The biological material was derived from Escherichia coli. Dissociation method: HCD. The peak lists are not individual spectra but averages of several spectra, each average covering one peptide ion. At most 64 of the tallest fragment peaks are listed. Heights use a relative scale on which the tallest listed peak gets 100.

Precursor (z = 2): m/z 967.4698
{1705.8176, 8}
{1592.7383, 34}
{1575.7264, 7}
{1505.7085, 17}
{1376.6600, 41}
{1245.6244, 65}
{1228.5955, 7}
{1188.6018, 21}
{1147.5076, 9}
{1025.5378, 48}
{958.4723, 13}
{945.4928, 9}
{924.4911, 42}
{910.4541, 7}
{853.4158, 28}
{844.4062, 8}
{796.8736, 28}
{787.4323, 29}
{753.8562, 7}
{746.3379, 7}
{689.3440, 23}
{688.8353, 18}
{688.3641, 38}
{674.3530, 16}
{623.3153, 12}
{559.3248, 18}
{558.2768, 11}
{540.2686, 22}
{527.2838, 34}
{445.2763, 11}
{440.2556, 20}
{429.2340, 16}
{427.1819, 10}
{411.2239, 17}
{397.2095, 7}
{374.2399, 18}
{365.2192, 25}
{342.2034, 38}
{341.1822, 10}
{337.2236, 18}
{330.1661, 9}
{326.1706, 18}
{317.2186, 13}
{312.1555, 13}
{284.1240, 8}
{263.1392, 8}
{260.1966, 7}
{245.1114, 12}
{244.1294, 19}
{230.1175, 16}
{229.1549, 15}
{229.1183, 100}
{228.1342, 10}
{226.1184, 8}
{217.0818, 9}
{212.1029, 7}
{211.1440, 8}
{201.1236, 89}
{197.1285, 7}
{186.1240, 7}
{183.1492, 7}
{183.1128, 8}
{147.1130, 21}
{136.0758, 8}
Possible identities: {"DILSEMGYTHVENAGGLK": "99%"}
Calculated monoisotopic mass: 1932.9251 Da; Explained intensity: 75%; Bonds covered: 16 of 17
Matched peaks:
mz,ion
136.08,imm(Y)
147.11,y1
201.12,a2
217.08,internal SE
228.13,internal GGL
229.12,b2
230.12,b2 iso1
260.20,y2
312.16,internal LSE-H2O
317.22,y3
330.17,internal LSE
342.20,b3
374.24,y4
411.22,b4-H2O
429.23,b4
445.28,y5
540.27,b5-H2O
558.28,b5
559.32,y6
623.32,y12++
688.36,y7
688.84,y13++
689.34,y13++ iso1
746.34,b7
787.43,y8
796.87,y15++
844.41,y16-H2O++
853.42,y16++
924.49,y9
958.47,precursor-H2O++
1025.54,y10
1147.51,b10
1188.60,y11
1245.62,y12
1376.66,y13
1505.71,y14
1592.74,y15
1705.82,y16